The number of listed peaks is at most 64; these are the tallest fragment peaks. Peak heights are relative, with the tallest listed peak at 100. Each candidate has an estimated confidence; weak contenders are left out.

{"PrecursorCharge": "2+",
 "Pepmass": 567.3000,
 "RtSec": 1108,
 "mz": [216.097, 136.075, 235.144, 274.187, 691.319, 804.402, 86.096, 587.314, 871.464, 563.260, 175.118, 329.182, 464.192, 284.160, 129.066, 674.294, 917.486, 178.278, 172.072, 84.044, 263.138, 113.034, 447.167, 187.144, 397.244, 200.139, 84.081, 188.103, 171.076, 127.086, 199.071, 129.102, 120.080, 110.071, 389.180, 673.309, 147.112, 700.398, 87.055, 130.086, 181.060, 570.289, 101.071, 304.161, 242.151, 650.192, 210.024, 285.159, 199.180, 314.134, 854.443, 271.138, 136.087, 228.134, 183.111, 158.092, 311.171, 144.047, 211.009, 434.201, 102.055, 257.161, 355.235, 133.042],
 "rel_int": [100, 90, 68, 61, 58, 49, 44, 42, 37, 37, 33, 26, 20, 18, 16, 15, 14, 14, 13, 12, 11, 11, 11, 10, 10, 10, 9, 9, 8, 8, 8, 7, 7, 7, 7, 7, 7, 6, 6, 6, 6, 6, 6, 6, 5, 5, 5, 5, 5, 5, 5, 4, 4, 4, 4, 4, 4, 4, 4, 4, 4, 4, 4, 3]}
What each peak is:
immonium L/I 86.096
immonium N 87.055
immonium Y 136.075
y1-NH3 158.092
internal GN 172.072
y1 175.118
internal NL-CO 200.139
internal NL 228.134
a2 235.144
y2-NH3 257.161
b2 263.138
internal VGN 271.138
y2 274.187
internal PTD 314.134
b4 434.201
y5-NH3 570.289
y5 587.314
y6 700.398
y8-NH3 854.443
y8 871.464
Likeliest peptide: YVGNLPTDVR (confident, 99%)
Modifications: none | Chemical formula: C50H80N14O16 | Theoretical neutral mass: 1132.5877 Da | Error: -2.0 ppm | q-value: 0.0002 | Neutral mass: 1132.585 Da | Peptide ends: one end was not made by the enzyme | Residues the ladder does not order: Y1-V2, G3-N4, P6-D8

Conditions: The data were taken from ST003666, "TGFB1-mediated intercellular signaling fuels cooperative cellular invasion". Sample origin: Homo sapiens. Conditions of this sample: material: conditioned medium; strain: follower subpopulation. The protease here was trypsin. Acquired on Thermo Orbitrap Fusion Lumos Tribrid with HCD.